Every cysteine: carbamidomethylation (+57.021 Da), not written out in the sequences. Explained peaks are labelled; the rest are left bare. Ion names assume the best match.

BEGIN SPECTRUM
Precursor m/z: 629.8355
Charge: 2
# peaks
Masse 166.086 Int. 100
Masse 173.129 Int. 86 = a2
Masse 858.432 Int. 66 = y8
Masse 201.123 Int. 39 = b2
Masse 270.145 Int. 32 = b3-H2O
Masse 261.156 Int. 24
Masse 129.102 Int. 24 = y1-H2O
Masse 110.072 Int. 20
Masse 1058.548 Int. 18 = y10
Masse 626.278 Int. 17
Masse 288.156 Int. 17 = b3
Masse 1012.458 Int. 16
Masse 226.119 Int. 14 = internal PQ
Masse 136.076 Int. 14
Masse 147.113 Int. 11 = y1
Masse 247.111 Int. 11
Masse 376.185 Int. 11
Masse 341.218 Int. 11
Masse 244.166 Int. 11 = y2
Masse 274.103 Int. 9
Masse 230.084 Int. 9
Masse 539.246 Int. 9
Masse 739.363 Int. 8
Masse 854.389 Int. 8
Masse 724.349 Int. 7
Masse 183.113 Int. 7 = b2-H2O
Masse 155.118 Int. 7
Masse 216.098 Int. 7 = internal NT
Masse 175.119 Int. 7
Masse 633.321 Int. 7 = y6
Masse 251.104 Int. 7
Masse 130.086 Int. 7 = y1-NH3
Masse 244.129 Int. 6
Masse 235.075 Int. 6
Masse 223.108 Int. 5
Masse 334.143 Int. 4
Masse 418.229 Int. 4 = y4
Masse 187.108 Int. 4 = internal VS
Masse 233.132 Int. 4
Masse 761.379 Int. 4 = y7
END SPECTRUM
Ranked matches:
  TVSLPQNTSSPK, probability 0.99
Error: -0.0 ppm | Share of listed intensity explained: 53% | Backbone bonds with an ion: 8 of 11

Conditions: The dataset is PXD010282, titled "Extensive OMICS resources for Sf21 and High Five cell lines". Species listed for the study: Spodoptera frugiperda and Trichoplusia ni. Enzyme: trypsin. These are deconvoluted peaks, so an ion of higher charge, the precursor included, can appear at its 1+ m/z.